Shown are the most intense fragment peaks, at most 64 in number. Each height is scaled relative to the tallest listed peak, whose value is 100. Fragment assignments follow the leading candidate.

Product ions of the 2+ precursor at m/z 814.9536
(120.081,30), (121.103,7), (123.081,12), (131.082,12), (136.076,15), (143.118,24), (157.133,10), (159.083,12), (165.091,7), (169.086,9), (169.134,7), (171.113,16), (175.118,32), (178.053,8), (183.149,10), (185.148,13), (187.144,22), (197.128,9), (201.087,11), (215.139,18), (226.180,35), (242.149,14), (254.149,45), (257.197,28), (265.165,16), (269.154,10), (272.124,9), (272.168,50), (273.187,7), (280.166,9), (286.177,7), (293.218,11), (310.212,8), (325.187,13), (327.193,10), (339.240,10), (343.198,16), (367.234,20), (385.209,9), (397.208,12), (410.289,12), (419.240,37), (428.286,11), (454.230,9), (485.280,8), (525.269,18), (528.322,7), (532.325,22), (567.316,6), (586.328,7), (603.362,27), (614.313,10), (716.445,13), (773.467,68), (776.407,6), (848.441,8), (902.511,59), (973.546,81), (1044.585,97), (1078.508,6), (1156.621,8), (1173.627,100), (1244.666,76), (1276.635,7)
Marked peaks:
175.12  y1 +R
272.17  y2 +P
419.24  y3 +F
532.33  y4 +L
603.36  y5 +A
716.45  y6 +L
773.47  y7 +G
902.51  y8 +E
973.55  y9 +A
1044.59  y10 +A
1173.63  y11 +E
1244.67  y12 +A
171.11  b2 +GI
254.15  b3-H2O
367.23  b4-H2O
567.32  b6-H2O
143.12  a2
187.14  internal IT-CO
197.13  internal IT-H2O
201.09  internal AE
215.14  internal IT
242.15  internal GLA
272.12  internal AEA
286.18  internal TLA
385.21  internal LAEA
120.08  imm(F)
Assignment: GITLAEAAEGLALFPR 99%
Modified residues: none
Elemental formula: C74H121N19O22
Explained intensity: 68%
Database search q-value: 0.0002
Precursor neutral mass: 1627.893 Da

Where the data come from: Proteolysis: trypsin. Acquisition was done on Q Exactive.